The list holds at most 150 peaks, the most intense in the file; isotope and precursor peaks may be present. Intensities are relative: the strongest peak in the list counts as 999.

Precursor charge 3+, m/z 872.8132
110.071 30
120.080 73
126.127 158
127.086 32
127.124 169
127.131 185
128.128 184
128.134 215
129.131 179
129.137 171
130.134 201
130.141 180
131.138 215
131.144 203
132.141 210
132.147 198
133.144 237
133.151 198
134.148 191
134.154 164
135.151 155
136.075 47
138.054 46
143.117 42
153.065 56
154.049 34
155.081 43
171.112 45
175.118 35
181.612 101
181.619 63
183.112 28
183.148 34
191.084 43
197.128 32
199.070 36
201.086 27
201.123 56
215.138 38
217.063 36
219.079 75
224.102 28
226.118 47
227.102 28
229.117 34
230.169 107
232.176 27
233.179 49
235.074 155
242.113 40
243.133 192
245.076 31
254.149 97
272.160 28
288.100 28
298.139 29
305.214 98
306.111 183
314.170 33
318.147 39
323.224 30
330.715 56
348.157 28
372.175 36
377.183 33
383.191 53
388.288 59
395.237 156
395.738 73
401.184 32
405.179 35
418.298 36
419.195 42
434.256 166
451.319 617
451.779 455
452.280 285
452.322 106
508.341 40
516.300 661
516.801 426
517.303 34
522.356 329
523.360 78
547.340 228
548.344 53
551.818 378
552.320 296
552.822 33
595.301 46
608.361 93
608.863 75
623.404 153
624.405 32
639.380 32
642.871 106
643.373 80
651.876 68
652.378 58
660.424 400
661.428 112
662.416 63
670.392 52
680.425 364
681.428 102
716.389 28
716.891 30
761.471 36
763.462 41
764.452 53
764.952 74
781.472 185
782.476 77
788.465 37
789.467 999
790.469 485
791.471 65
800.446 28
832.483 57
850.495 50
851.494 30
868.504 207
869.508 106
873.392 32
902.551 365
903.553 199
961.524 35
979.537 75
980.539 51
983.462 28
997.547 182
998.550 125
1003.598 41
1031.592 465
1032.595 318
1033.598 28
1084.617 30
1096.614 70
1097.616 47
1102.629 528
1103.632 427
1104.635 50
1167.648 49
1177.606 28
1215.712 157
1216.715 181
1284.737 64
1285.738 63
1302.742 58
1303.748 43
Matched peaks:
b4: 789.467
y1: 451.319
b7: 1102.629
b4 13C: 790.469
b6: 1031.592
b7 13C: 1103.632
b3: 660.424
b5: 902.551
y4: 680.425
y2: 522.356
b6 13C: 1032.595
reporter: 133.144
b2: 547.340
reporter: 128.134
reporter: 131.138
reporter: 132.141
y6: 868.504
reporter: 131.144
reporter: 130.134
b5 13C: 903.553
reporter: 133.151
reporter: 132.147
internal LE: 243.133
reporter: 134.148
y5: 781.472
reporter: 127.131
reporter: 128.128
internal SM[Oxidation]A: 306.111
y7: 997.547
b8 13C: 1216.715
reporter: 130.141
reporter: 129.131
reporter: 129.137
reporter: 127.124
b1: 434.256
reporter: 134.154
reporter: 126.127
b8: 1215.712
internal SM[Oxidation]: 235.074
reporter: 135.151
y3: 623.404
y7 13C: 998.550
b3 13C: 661.428
y6 13C: 869.508
y1 13C: 452.322
y4 13C: 681.428
whole tag: 305.214
internal ALS-18: 254.149
y2 13C: 523.360
y5 13C: 782.476
internal M[Oxidation]A: 219.079
y7-18: 979.537
y8: 1096.614
b4 13C2: 791.471
b9-18: 1284.737
b9-18 13C: 1285.738
y4-18: 662.416
b9: 1302.742
internal LS: 201.123
b2 13C: 548.344
y5-17: 764.452
y7-18 13C: 980.539
b7 13C2: 1104.635
y6-18: 850.495
y9: 1167.648
y8 13C: 1097.616
internal AV: 171.112
b9 13C: 1303.748
internal M[Oxidation]A-28: 191.084
internal ALSM[Oxidation]: 419.195
internal AV-28: 143.117
a6: 1003.598
y5-18: 763.462
internal M[Oxidation]AV: 318.147
internal LE-28: 215.138
internal ELE: 372.175
a4: 761.471
internal SM[Oxidation]-18: 217.063
internal SM[Oxidation]AV: 405.179
internal VE: 229.117
internal LEA: 314.170
y3 13C: 624.405
b7-18: 1084.617
y6-18 13C: 851.494
internal ALS: 272.160
internal SM[Oxidation]A-18: 288.100
b6 13C2: 1033.598
internal LS-18: 183.112
internal LSM[Oxidation]: 348.157
internal EA: 201.086
Call: [TMTpro]-ELLELEALSM[Oxidation]AVESTGTAK[TMTpro] (confident, 99%)
Elemental formula: C101[13C]14H196N22[15N]4O39S | Theoretical neutral mass: 2615.4225 Da | Error: -1.8 ppm | Matched intensity: 72% | Backbone bonds with an ion: 18 of 18 | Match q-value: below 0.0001 | From protein: Major vault protein (MVP, Q14764) | Observed mass: 2615.418 Da | Order taken from the database: none

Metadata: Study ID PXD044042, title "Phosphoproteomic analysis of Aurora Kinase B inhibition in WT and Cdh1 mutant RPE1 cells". Organism: Homo sapiens. Conditions of this sample: strain: RPE1; material: cells; tmt mix: wild type and Cdh1 mutant, barasertib and untreated. Peptides were generated by digestion with trypsin. Fragmentation was carried out by HCD, with Orbitrap Eclipse as the instrument.